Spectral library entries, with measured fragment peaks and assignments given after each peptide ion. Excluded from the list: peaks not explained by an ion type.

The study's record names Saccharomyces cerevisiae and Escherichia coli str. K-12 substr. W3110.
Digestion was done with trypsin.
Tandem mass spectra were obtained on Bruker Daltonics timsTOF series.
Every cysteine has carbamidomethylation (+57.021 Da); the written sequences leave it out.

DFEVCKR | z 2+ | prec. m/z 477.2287
235.11: 56% <a_2>
419.71: 10% <y_6++>
463.25: 17% <y_3>
562.31: 100% <y_4>
674.33: 15% <y_5-NH3>
691.35: 91% <y_5>
P(correct): 95%